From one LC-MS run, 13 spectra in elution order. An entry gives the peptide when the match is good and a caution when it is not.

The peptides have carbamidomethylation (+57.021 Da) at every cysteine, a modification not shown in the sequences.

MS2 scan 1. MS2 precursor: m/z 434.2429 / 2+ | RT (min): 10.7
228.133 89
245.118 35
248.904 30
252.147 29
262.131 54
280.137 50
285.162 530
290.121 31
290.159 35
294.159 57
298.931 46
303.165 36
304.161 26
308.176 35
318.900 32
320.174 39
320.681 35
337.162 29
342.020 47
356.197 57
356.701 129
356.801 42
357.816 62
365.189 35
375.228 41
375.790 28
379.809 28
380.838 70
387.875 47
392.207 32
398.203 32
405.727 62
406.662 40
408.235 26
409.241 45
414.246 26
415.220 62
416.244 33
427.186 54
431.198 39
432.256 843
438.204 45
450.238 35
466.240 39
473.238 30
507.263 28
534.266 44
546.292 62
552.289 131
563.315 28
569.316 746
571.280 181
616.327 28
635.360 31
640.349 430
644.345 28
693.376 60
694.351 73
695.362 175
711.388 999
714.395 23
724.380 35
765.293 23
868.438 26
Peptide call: GVAAHGLSR
Match confidence: firm, 99%
Fragment annotation:
228.133 89 b3
245.118 35 ?
248.904 30 ?
252.147 29 ?
262.131 54 ?
280.137 50 internal AAH
285.162 530 y5^2+
290.121 31 ?
290.159 35 ?
294.159 57 ?
298.931 46 ?
303.165 36 ?
304.161 26 ?
308.176 35 ?
318.900 32 ?
320.174 39 ?
320.681 35 y6^2+
337.162 29 internal AAHG
342.020 47 ?
356.197 57 y7^2+
356.701 129 ?
356.801 42 ?
357.816 62 ?
365.189 35 ?
375.228 41 y3
375.790 28 ?
379.809 28 ?
380.838 70 ?
387.875 47 ?
392.207 32 ?
398.203 32 ?
405.727 62 y8^2+
406.662 40 ?
408.235 26 ?
409.241 45 ?
414.246 26 y4-18
415.220 62 ?
416.244 33 ?
427.186 54 ?
431.198 39 ?
432.256 843 y4
438.204 45 ?
450.238 35 ?
466.240 39 ?
473.238 30 ?
507.263 28 ?
534.266 44 ?
546.292 62 ?
552.289 131 y5-17
563.315 28 ?
569.316 746 y5
571.280 181 ?
616.327 28 ?
635.360 31 ?
640.349 430 y6
644.345 28 ?
693.376 60 b8
694.351 73 y7-17
695.362 175 ?
711.388 999 y7
714.395 23 ?
724.380 35 ?
765.293 23 ?
868.438 26 ?

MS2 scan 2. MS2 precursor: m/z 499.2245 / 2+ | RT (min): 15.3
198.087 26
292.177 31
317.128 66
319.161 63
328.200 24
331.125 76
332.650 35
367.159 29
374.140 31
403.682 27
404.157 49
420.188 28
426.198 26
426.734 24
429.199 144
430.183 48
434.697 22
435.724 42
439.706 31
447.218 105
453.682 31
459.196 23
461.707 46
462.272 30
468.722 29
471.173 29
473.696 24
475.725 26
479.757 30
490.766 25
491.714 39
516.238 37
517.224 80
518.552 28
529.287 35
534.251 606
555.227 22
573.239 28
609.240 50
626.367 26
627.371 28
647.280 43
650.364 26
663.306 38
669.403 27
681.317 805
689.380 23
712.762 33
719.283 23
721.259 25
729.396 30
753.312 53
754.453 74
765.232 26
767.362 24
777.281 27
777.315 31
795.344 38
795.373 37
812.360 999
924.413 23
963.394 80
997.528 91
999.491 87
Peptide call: GQMFSQDGK
Match confidence: firm, 99%
Fragment annotation:
198.087 26 ?
292.177 31 ?
317.128 66 b3
319.161 63 y3
328.200 24 ?
331.125 76 internal SQD
332.650 35 y6-17^2+
367.159 29 ?
374.140 31 ?
403.682 27 ?
404.157 49 ?
420.188 28 ?
426.198 26 ?
426.734 24 ?
429.199 144 ?
430.183 48 ?
434.697 22 ?
435.724 42 ?
439.706 31 ?
447.218 105 y4
453.682 31 ?
459.196 23 ?
461.707 46 y8-18^2+
462.272 30 ?
468.722 29 ?
471.173 29 ?
473.696 24 ?
475.725 26 ?
479.757 30 ?
490.766 25 ?
491.714 39 ?
516.238 37 y5-18
517.224 80 y5-17
518.552 28 ?
529.287 35 ?
534.251 606 y5
555.227 22 ?
573.239 28 ?
609.240 50 ?
626.367 26 ?
627.371 28 ?
647.280 43 ?
650.364 26 ?
663.306 38 y6-18
669.403 27 ?
681.317 805 y6
689.380 23 ?
712.762 33 ?
719.283 23 ?
721.259 25 ?
729.396 30 ?
753.312 53 ?
754.453 74 ?
765.232 26 ?
767.362 24 ?
777.281 27 b7-17
777.315 31 ?
795.344 38 ?
795.373 37 ?
812.360 999 y7
924.413 23 ?
963.394 80 ?
997.528 91 ?
999.491 87 ?

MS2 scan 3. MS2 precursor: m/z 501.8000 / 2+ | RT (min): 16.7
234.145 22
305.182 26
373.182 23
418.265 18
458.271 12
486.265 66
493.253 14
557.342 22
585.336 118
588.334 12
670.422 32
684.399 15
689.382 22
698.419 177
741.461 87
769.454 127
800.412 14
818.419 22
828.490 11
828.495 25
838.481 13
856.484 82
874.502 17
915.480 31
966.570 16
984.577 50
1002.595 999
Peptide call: RSEIVLASK
Match confidence: firm, 99%
Fragment annotation:
234.145 22 y2
305.182 26 y3
373.182 23 b3
418.265 18 y4
458.271 12 a4
486.265 66 b4
493.253 14 ?
557.342 22 a5
585.336 118 b5
588.334 12 ?
670.422 32 a6
684.399 15 ?
689.382 22 ?
698.419 177 b6
741.461 87 a7
769.454 127 b7
800.412 14 ?
818.419 22 ?
828.490 11 y8-18
828.495 25 ?
838.481 13 b8-18
856.484 82 b8
874.502 17 ?
915.480 31 ?
966.570 16 ?
984.577 50 ?
1002.595 999 precursor
Another precursor seems to contribute: SPETLDNVK, charge 2, m/z 501.76; its peaks: y5 588.334, y6 689.382, y7 818.419, y8 915.480

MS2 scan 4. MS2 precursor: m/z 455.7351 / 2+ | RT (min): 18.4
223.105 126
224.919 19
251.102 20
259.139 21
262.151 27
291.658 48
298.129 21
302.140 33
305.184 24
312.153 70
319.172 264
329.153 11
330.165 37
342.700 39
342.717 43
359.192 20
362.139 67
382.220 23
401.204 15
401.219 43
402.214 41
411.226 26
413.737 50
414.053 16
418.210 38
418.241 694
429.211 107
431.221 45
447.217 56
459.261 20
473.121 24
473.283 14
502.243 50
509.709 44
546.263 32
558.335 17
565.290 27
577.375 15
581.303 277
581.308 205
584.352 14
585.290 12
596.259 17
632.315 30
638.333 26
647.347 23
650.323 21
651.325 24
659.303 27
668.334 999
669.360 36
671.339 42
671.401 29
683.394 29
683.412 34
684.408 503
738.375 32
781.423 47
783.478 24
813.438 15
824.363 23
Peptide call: ELSYVGSR
Match confidence: firm, 99%
Fragment annotation:
223.105 126 internal SY-28
224.919 19 ?
251.102 20 internal SY
259.139 21 ?
262.151 27 y2
291.658 48 ?
298.129 21 ?
302.140 33 ?
305.184 24 ?
312.153 70 b3-18
319.172 264 y3
329.153 11 ?
330.165 37 b3
342.700 39 ?
342.717 43 ?
359.192 20 ?
362.139 67 ?
382.220 23 ?
401.204 15 ?
401.219 43 y4-17
402.214 41 ?
411.226 26 ?
413.737 50 ?
414.053 16 ?
418.210 38 ?
418.241 694 y4
429.211 107 ?
431.221 45 ?
447.217 56 precursor-17^2+
459.261 20 ?
473.121 24 ?
473.283 14 ?
502.243 50 ?
509.709 44 ?
546.263 32 ?
558.335 17 ?
565.290 27 ?
577.375 15 ?
581.303 277 y5
581.308 205 ?
584.352 14 ?
585.290 12 ?
596.259 17 ?
632.315 30 ?
638.333 26 ?
647.347 23 ?
650.323 21 y6-18
651.325 24 ?
659.303 27 ?
668.334 999 y6
669.360 36 ?
671.339 42 ?
671.401 29 ?
683.394 29 ?
683.412 34 ?
684.408 503 ?
738.375 32 ?
781.423 47 y7
783.478 24 ?
813.438 15 ?
824.363 23 ?

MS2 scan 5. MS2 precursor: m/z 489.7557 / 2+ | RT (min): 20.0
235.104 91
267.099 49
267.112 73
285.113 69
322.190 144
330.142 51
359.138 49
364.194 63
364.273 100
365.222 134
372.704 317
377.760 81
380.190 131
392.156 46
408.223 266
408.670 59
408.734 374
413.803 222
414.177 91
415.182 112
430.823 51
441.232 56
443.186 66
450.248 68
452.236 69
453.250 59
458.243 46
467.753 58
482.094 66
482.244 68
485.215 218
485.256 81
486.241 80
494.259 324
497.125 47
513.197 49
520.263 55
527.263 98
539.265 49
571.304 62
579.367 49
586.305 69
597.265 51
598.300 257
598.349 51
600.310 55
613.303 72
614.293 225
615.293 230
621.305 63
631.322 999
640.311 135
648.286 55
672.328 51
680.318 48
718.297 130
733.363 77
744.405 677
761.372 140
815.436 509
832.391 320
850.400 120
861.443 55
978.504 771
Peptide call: YAIHEFAK
Match confidence: firm, 99%
Fragment annotation:
235.104 91 b2
267.099 49 ?
267.112 73 ?
285.113 69 ?
322.190 144 internal AIH
330.142 51 ?
359.138 49 ?
364.194 63 y6-17^2+
364.273 100 ?
365.222 134 y3
372.704 317 y6^2+
377.760 81 ?
380.190 131 internal IHE
392.156 46 ?
408.223 266 y7^2+
408.670 59 ?
408.734 374 ?
413.803 222 ?
414.177 91 internal HEF
415.182 112 ?
430.823 51 ?
441.232 56 ?
443.186 66 ?
450.248 68 ?
452.236 69 ?
453.250 59 ?
458.243 46 ?
467.753 58 ?
482.094 66 ?
482.244 68 ?
485.215 218 internal HEFA
485.256 81 b4
486.241 80 ?
494.259 324 y4
497.125 47 ?
513.197 49 ?
520.263 55 ?
527.263 98 internal IHEF
539.265 49 ?
571.304 62 ?
579.367 49 ?
586.305 69 ?
597.265 51 ?
598.300 257 ?
598.349 51 ?
600.310 55 ?
613.303 72 y5-18
614.293 225 b5
615.293 230 ?
621.305 63 ?
631.322 999 y5
640.311 135 ?
648.286 55 ?
672.328 51 ?
680.318 48 ?
718.297 130 ?
733.363 77 a6
744.405 677 y6
761.372 140 b6
815.436 509 y7
832.391 320 b7
850.400 120 ?
861.443 55 ?
978.504 771 precursor

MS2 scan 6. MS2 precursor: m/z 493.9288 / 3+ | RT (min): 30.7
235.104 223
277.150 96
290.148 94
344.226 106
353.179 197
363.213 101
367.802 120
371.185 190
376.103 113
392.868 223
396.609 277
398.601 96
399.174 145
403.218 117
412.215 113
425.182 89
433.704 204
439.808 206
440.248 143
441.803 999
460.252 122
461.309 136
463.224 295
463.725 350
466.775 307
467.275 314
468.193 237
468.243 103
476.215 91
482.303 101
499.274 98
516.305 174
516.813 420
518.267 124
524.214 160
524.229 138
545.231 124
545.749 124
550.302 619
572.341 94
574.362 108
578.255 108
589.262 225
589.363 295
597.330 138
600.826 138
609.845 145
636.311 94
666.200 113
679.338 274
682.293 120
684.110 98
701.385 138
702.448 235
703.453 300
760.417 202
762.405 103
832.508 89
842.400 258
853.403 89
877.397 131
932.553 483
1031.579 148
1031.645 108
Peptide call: DFGEVTELQVSKK
Match confidence: good, 90%
Fragment annotation:
235.104 223 a2
277.150 96 ?
290.148 94 ?
344.226 106 y3-18
353.179 197 ?
363.213 101 ?
367.802 120 ?
371.185 190 ?
376.103 113 ?
392.868 223 ?
396.609 277 ?
398.601 96 ?
399.174 145 ?
403.218 117 ?
412.215 113 ?
425.182 89 ?
433.704 204 ?
439.808 206 ?
440.248 143 ?
441.803 999 ?
460.252 122 ?
461.309 136 y4
463.224 295 ?
463.725 350 ?
466.775 307 y8^2+
467.275 314 y8^2+ isotope
468.193 237 ?
468.243 103 ?
476.215 91 ?
482.303 101 ?
499.274 98 ?
516.305 174 y9^2+
516.813 420 ?
518.267 124 ?
524.214 160 ?
524.229 138 ?
545.231 124 ?
545.749 124 ?
550.302 619 ?
572.341 94 y5-17
574.362 108 ?
578.255 108 ?
589.262 225 ?
589.363 295 y5
597.330 138 ?
600.826 138 y11-17^2+
609.845 145 ?
636.311 94 ?
666.200 113 ?
679.338 274 ?
682.293 120 ?
684.110 98 ?
701.385 138 ?
702.448 235 y6
703.453 300 ?
760.417 202 ?
762.405 103 ?
832.508 89 ?
842.400 258 ?
853.403 89 ?
877.397 131 ?
932.553 483 y8
1031.579 148 ?
1031.645 108 ?

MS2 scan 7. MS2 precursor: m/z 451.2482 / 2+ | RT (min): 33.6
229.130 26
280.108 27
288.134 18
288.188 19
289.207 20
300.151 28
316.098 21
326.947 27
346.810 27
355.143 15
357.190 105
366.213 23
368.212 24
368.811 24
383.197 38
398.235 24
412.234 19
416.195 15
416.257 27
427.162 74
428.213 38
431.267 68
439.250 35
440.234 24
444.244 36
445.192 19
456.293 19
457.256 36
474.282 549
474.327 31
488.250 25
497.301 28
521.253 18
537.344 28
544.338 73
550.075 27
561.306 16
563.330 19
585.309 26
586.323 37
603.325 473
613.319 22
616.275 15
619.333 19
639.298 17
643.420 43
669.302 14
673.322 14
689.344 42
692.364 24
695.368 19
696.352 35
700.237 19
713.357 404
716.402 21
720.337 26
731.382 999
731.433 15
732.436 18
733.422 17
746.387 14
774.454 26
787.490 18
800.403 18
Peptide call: GIQEWIR
Match confidence: fair, 70%
Fragment annotation:
229.130 26 ?
280.108 27 ?
288.134 18 ?
288.188 19 ?
289.207 20 ?
300.151 28 ?
316.098 21 ?
326.947 27 ?
346.810 27 ?
355.143 15 ?
357.190 105 y5-18^2+
366.213 23 ?
368.212 24 ?
368.811 24 ?
383.197 38 ?
398.235 24 ?
412.234 19 ?
416.195 15 ?
416.257 27 ?
427.162 74 ?
428.213 38 b4
431.267 68 ?
439.250 35 ?
440.234 24 ?
444.244 36 ?
445.192 19 ?
456.293 19 ?
457.256 36 y3-17
474.282 549 y3
474.327 31 ?
488.250 25 ?
497.301 28 ?
521.253 18 ?
537.344 28 ?
544.338 73 ?
550.075 27 ?
561.306 16 ?
563.330 19 ?
585.309 26 y4-18
586.323 37 ?
603.325 473 y4
613.319 22 ?
616.275 15 ?
619.333 19 ?
639.298 17 ?
643.420 43 ?
669.302 14 ?
673.322 14 ?
689.344 42 ?
692.364 24 ?
695.368 19 ?
696.352 35 ?
700.237 19 ?
713.357 404 ?
716.402 21 ?
720.337 26 ?
731.382 999 y5
731.433 15 ?
732.436 18 ?
733.422 17 ?
746.387 14 ?
774.454 26 ?
787.490 18 ?
800.403 18 ?

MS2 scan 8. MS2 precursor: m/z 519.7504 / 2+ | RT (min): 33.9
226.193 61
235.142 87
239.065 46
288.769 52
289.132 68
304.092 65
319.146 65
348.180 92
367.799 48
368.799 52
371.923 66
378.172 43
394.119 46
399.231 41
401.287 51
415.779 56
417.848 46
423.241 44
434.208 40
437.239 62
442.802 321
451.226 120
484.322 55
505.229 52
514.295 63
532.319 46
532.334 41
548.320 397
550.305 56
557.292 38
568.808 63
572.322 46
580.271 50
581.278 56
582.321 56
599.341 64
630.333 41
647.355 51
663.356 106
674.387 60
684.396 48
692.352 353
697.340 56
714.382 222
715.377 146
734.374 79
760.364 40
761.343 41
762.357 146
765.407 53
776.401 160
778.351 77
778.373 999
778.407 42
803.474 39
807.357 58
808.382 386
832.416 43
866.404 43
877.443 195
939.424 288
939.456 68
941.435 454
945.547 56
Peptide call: VMDLEFER
Match confidence: good, 90%
Fragment annotation:
226.193 61 ?
235.142 87 ?
239.065 46 ?
288.769 52 ?
289.132 68 ?
304.092 65 ?
319.146 65 ?
348.180 92 ?
367.799 48 ?
368.799 52 ?
371.923 66 ?
378.172 43 ?
394.119 46 ?
399.231 41 ?
401.287 51 ?
415.779 56 ?
417.848 46 ?
423.241 44 ?
434.208 40 y3-17
437.239 62 ?
442.802 321 ?
451.226 120 y3
484.322 55 ?
505.229 52 ?
514.295 63 ?
532.319 46 ?
532.334 41 ?
548.320 397 ?
550.305 56 ?
557.292 38 ?
568.808 63 ?
572.322 46 ?
580.271 50 y4
581.278 56 ?
582.321 56 ?
599.341 64 ?
630.333 41 ?
647.355 51 ?
663.356 106 ?
674.387 60 ?
684.396 48 ?
692.352 353 ?
697.340 56 ?
714.382 222 ?
715.377 146 ?
734.374 79 ?
760.364 40 ?
761.343 41 ?
762.357 146 ?
765.407 53 ?
776.401 160 ?
778.351 77 ?
778.373 999 ?
778.407 42 ?
803.474 39 ?
807.357 58 ?
808.382 386 y6
832.416 43 ?
866.404 43 ?
877.443 195 ?
939.424 288 y7
939.456 68 ?
941.435 454 ?
945.547 56 ?

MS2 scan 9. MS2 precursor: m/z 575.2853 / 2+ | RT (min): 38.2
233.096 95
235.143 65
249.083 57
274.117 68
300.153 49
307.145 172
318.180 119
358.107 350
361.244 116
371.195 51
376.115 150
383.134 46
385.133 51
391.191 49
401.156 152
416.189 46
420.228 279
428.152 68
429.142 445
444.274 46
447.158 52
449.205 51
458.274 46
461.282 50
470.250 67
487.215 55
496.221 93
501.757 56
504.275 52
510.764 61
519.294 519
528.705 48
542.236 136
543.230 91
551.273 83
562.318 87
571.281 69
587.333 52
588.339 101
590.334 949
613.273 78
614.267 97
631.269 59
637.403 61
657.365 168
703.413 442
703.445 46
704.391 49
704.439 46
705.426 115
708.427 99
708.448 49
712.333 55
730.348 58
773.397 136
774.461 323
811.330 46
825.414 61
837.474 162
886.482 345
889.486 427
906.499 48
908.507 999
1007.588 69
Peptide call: EMDALAVICK
Match confidence: firm, 99%
Fragment annotation:
233.096 95 a2
235.143 65 ?
249.083 57 ?
274.117 68 ?
300.153 49 internal DAL
307.145 172 y2
318.180 119 ?
358.107 350 b3-18
361.244 116 ?
371.195 51 internal DALA
376.115 150 b3
383.134 46 ?
385.133 51 ?
391.191 49 ?
401.156 152 ?
416.189 46 ?
420.228 279 y3
428.152 68 ?
429.142 445 b4-18
444.274 46 ?
447.158 52 b4
449.205 51 ?
458.274 46 ?
461.282 50 ?
470.250 67 ?
487.215 55 ?
496.221 93 ?
501.757 56 y9-18^2+
504.275 52 ?
510.764 61 y9^2+
519.294 519 y4
528.705 48 ?
542.236 136 b5-18
543.230 91 ?
551.273 83 ?
562.318 87 ?
571.281 69 ?
587.333 52 ?
588.339 101 ?
590.334 949 y5
613.273 78 b6-18
614.267 97 ?
631.269 59 b6
637.403 61 ?
657.365 168 ?
703.413 442 y6
703.445 46 ?
704.391 49 ?
704.439 46 ?
705.426 115 ?
708.427 99 ?
708.448 49 ?
712.333 55 b7-18
730.348 58 b7
773.397 136 ?
774.461 323 y7
811.330 46 ?
825.414 61 b8-18
837.474 162 ?
886.482 345 ?
889.486 427 y8
906.499 48 ?
908.507 999 ?
1007.588 69 ?

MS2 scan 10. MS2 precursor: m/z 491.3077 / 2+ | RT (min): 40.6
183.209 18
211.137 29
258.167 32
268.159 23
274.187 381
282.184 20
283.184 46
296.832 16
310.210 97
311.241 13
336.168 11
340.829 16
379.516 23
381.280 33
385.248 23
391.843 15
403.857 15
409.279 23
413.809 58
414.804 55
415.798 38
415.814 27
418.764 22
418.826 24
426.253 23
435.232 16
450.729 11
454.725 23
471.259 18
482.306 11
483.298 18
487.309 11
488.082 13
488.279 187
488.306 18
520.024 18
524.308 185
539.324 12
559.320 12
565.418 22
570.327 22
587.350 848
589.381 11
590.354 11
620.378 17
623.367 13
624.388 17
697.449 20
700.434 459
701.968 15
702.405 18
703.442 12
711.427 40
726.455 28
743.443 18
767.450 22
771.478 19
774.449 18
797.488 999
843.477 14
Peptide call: ALPLVVDVR
Match confidence: firm, 99%
Fragment annotation:
183.209 18 ?
211.137 29 ?
258.167 32 ?
268.159 23 ?
274.187 381 y2
282.184 20 b3
283.184 46 ?
296.832 16 ?
310.210 97 internal PLV
311.241 13 ?
336.168 11 ?
340.829 16 ?
379.516 23 ?
381.280 33 ?
385.248 23 ?
391.843 15 ?
403.857 15 ?
409.279 23 internal PLVV
413.809 58 ?
414.804 55 ?
415.798 38 ?
415.814 27 ?
418.764 22 ?
418.826 24 ?
426.253 23 ?
435.232 16 ?
450.729 11 ?
454.725 23 ?
471.259 18 y4-17
482.306 11 precursor-18^2+
483.298 18 ?
487.309 11 ?
488.082 13 ?
488.279 187 y4
488.306 18 ?
520.024 18 ?
524.308 185 internal PLVVD
539.324 12 ?
559.320 12 ?
565.418 22 ?
570.327 22 y5-17
587.350 848 y5
589.381 11 ?
590.354 11 ?
620.378 17 ?
623.367 13 ?
624.388 17 ?
697.449 20 ?
700.434 459 y6
701.968 15 ?
702.405 18 ?
703.442 12 ?
711.427 40 ?
726.455 28 ?
743.443 18 ?
767.450 22 ?
771.478 19 ?
774.449 18 ?
797.488 999 y7
843.477 14 ?

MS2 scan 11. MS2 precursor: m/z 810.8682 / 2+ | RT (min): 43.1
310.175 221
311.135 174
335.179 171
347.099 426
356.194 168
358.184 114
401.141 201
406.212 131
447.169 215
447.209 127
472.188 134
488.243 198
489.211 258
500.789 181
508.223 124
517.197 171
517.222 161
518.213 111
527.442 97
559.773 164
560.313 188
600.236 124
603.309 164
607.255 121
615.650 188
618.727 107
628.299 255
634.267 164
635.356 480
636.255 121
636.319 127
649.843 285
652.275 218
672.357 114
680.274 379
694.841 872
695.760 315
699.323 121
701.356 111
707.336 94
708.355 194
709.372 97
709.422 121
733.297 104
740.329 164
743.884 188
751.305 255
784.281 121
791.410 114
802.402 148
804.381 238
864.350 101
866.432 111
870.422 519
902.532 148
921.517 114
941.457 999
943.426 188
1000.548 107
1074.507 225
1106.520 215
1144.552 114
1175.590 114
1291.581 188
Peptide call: LGCDAYAYAMVAMGK
Match confidence: good, 90%
Fragment annotation:
310.175 221 ?
311.135 174 ?
335.179 171 y3
347.099 426 internal CDA
356.194 168 ?
358.184 114 ?
401.141 201 ?
406.212 131 y4
447.169 215 ?
447.209 127 ?
472.188 134 ?
488.243 198 ?
489.211 258 a5
500.789 181 ?
508.223 124 ?
517.197 171 b5
517.222 161 ?
518.213 111 ?
527.442 97 ?
559.773 164 ?
560.313 188 ?
600.236 124 ?
603.309 164 ?
607.255 121 ?
615.650 188 ?
618.727 107 ?
628.299 255 ?
634.267 164 ?
635.356 480 ?
636.255 121 ?
636.319 127 y6
649.843 285 ?
652.275 218 a6
672.357 114 ?
680.274 379 b6
694.841 872 ?
695.760 315 ?
699.323 121 ?
701.356 111 ?
707.336 94 ?
708.355 194 ?
709.372 97 ?
709.422 121 ?
733.297 104 b7-18
740.329 164 ?
743.884 188 ?
751.305 255 b7
784.281 121 ?
791.410 114 ?
802.402 148 ?
804.381 238 ?
864.350 101 ?
866.432 111 ?
870.422 519 y8
902.532 148 ?
921.517 114 ?
941.457 999 y9
943.426 188 ?
1000.548 107 ?
1074.507 225 ?
1106.520 215 ?
1144.552 114 ?
1175.590 114 ?
1291.581 188 ?

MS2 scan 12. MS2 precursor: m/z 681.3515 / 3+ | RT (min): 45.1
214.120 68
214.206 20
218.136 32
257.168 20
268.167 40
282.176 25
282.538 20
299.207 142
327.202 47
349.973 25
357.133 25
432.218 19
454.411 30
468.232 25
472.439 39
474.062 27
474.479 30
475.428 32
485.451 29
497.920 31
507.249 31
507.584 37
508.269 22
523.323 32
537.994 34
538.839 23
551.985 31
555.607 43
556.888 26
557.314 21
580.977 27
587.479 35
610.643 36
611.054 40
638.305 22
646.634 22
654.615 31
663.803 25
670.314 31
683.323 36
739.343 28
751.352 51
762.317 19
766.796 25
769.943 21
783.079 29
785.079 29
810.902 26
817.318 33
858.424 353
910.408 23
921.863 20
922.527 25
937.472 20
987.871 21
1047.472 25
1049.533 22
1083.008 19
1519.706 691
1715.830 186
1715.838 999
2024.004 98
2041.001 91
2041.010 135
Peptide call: AAAIPVPFGTAHECLFGAGR
Match confidence: tentative, 60%
Fragment annotation:
214.120 68 b3
214.206 20 ?
218.136 32 ?
257.168 20 ?
268.167 40 ?
282.176 25 ?
282.538 20 ?
299.207 142 a4
327.202 47 b4
349.973 25 ?
357.133 25 ?
432.218 19 ?
454.411 30 ?
468.232 25 ?
472.439 39 ?
474.062 27 ?
474.479 30 ?
475.428 32 ?
485.451 29 ?
497.920 31 ?
507.249 31 ?
507.584 37 ?
508.269 22 ?
523.323 32 b6
537.994 34 ?
538.839 23 ?
551.985 31 ?
555.607 43 ?
556.888 26 ?
557.314 21 ?
580.977 27 ?
587.479 35 ?
610.643 36 ?
611.054 40 ?
638.305 22 ?
646.634 22 ?
654.615 31 ?
663.803 25 ?
670.314 31 ?
683.323 36 ?
739.343 28 ?
751.352 51 y14-18^2+
762.317 19 ?
766.796 25 ?
769.943 21 ?
783.079 29 ?
785.079 29 ?
810.902 26 ?
817.318 33 ?
858.424 353 y16^2+
910.408 23 ?
921.863 20 ?
922.527 25 ?
937.472 20 ?
987.871 21 ?
1047.472 25 ?
1049.533 22 ?
1083.008 19 ?
1519.706 691 y14
1715.830 186 y16
1715.838 999 ?
2024.004 98 ?
2041.001 91 ?
2041.010 135 ?

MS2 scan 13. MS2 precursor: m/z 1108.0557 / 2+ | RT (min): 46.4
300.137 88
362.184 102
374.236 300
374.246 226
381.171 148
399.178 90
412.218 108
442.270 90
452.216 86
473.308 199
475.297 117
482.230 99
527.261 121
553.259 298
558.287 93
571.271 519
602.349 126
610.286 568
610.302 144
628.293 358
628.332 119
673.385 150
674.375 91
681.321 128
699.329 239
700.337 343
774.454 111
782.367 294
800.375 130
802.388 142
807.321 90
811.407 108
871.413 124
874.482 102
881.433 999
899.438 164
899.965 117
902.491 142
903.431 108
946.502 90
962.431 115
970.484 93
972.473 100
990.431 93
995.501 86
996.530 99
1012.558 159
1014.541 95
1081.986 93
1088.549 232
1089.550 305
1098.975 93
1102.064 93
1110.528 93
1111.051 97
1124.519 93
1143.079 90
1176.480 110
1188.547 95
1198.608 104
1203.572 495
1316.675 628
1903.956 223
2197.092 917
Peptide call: (pyro)-QSLSATGATVLDADQTAEVLNK
Match confidence: firm, 99%
Fragment annotation:
300.137 88 ?
362.184 102 ?
374.236 300 y3
374.246 226 ?
381.171 148 b4-18
399.178 90 ?
412.218 108 ?
442.270 90 ?
452.216 86 b5-18
473.308 199 y4
475.297 117 ?
482.230 99 ?
527.261 121 ?
553.259 298 b6-18
558.287 93 ?
571.271 519 b6
602.349 126 y5
610.286 568 b7-18
610.302 144 ?
628.293 358 b7
628.332 119 ?
673.385 150 y6
674.375 91 ?
681.321 128 b8-18
699.329 239 b8
700.337 343 ?
774.454 111 ?
782.367 294 b9-18
800.375 130 b9
802.388 142 ?
807.321 90 ?
811.407 108 ?
871.413 124 ?
874.482 102 ?
881.433 999 b10-18
899.438 164 b10
899.965 117 y18-18^2+
902.491 142 y8
903.431 108 ?
946.502 90 ?
962.431 115 ?
970.484 93 ?
972.473 100 ?
990.431 93 ?
995.501 86 b11-17
996.530 99 ?
1012.558 159 ?
1014.541 95 ?
1081.986 93 ?
1088.549 232 y10
1089.550 305 y10 isotope
1098.975 93 ?
1102.064 93 ?
1110.528 93 b12-17
1111.051 97 ?
1124.519 93 ?
1143.079 90 ?
1176.480 110 ?
1188.547 95 ?
1198.608 104 b13
1203.572 495 y11
1316.675 628 y12
1903.956 223 y19
2197.092 917 ?

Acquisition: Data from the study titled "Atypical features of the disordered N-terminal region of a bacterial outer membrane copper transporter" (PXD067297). The sample is from Caulobacter vibrioides NA1000. Periplasmic/OM extraction with Zwittergent, FASP digestion with trypsin or trypsin/Glu-C, nanoElute C18 column, timsTOF Pro PASEF, Mascot search. Proteins were subjected to digestion with trypsin. Instrument used: timsTOF Pro.